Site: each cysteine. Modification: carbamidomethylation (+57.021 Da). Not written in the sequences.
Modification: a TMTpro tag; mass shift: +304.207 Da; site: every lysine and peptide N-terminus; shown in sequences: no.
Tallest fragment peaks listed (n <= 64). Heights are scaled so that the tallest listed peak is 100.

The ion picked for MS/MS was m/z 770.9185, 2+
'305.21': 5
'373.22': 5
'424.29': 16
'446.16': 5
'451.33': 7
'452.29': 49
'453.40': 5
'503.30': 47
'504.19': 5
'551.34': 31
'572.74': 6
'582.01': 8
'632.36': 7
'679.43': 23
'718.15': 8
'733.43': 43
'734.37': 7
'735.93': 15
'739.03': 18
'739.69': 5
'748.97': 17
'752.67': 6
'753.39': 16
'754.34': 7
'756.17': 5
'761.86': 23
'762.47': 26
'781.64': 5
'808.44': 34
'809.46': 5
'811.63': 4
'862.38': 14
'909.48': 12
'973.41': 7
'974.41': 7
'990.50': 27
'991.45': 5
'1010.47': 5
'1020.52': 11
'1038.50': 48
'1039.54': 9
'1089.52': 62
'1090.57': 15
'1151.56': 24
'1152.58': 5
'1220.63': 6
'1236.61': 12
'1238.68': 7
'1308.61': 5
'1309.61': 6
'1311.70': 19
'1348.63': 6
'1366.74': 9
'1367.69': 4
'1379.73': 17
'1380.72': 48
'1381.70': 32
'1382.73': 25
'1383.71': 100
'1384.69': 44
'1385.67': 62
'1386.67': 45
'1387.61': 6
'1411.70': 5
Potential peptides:
* FVQETELSQR | almost certain, 99%
Modified residues: only the fixed ones
Calculated monoisotopic mass: 1539.8218 Da
Matched intensity: 49%
Bonds covered: 9 of 9
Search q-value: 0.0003
Source protein: Condensin-2 complex subunit H2 (NCAPH2, Q6IBW4)
Position in protein: 485-494
Organism: Homo sapiens
Stretches of unproven order: none
Annotated peaks: 373.22 [y(3)-NH3], 424.29 [a(1)], 452.29 [b(1)], 453.40 [b(1) iso1], 503.30 [y(4)], 504.19 [y(4) iso1], 551.34 [b(2)], 632.36 [y(5)], 679.43 [b(3)], 733.43 [y(6)], 734.37 [y(6) iso1], 761.86 [prec-H2O²⁺], 808.44 [b(4)], 809.46 [b(4) iso1], 862.38 [y(7)], 909.48 [b(5)], 973.41 [y(8)-NH3], 990.50 [y(8)], 991.45 [y(8) iso1], 1010.47 [a(6)], 1020.52 [b(6)-H2O], 1038.50 [b(6)], 1039.54 [b(6) iso1], 1089.52 [y(9)], 1090.57 [y(9) iso1], 1151.56 [b(7)], 1152.58 [b(7) iso1], 1220.63 [b(8)-H2O], 1238.68 [b(8)], 1348.63 [b(9)-H2O], 1366.74 [b(9)], 1367.69 [b(9) iso1]

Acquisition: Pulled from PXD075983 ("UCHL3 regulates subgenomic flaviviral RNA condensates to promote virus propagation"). Sample species: Homo sapiens. Conditions of this sample: strain: HEK293; material: streptavidin pulldown of cell lysate; extract: biotinylated proteins (BASU proximity labelling, streptavidin enrichment); mixed conditions: ZIKV sfRNA-BoxB or control RNA motif, Zika virus or mock infection. Protease used: trypsin. Acquisition details: instrument Q Exactive HF, fragmentation CID. Fragments were measured at unit resolution, so match them within 0.5 m/z.